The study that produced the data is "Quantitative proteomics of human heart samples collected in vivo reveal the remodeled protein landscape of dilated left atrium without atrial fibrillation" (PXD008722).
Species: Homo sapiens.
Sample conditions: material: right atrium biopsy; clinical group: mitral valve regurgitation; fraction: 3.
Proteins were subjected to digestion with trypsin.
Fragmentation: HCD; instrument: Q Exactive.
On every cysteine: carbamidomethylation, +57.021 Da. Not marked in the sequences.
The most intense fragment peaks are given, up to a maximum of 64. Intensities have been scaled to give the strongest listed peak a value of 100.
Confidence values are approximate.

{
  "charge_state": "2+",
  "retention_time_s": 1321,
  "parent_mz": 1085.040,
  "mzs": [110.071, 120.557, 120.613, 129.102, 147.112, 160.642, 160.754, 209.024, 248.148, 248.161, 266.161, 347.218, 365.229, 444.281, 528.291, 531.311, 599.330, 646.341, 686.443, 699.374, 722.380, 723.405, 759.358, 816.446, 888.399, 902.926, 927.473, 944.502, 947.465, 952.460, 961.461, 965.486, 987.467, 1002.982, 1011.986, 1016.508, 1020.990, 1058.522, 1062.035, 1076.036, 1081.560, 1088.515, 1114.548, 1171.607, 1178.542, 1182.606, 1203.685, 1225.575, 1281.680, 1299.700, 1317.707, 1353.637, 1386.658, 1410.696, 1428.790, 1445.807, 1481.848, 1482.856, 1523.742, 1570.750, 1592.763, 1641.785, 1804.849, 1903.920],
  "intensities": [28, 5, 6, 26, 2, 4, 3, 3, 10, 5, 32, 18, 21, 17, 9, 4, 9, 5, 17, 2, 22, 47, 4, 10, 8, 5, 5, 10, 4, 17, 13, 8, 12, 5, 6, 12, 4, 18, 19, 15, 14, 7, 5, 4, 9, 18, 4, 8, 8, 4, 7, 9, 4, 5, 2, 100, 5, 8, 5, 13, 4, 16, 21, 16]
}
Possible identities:
1. HKVYACEVTHQGLS[Formyl]SPVTK, medium
2. HKVYACEVTHQGLSS[Formyl]PVTK, very low
Observed mass: 2168.065 Da
Assigned peaks for the leading candidate:
imm(H): 110.07
y1-H2O: 129.10
y1: 147.11
b2-H2O: 248.15
y2: 248.16
b2: 266.16
b3-H2O: 347.22
b3: 365.23
y4: 444.28
b4: 528.29
y5: 531.31
b5: 599.33
y6: 646.34
b6: 759.36
y8: 816.45
b7: 888.40
y16 2+: 902.93
y9-NH3: 927.47
y9: 944.50
y17 2+: 952.46
b17 2+: 961.46
b8: 987.47
b18-H2O 2+: 1002.98
b18 2+: 1011.99
y18 2+: 1016.51
precursor-H2O 2+: 1076.04
y10: 1081.56
b9: 1088.52
y11: 1182.61
b10: 1225.58
y12: 1281.68
b11: 1353.64
b13: 1523.74
y14: 1570.75
y15: 1641.79
y16: 1804.85
y17: 1903.92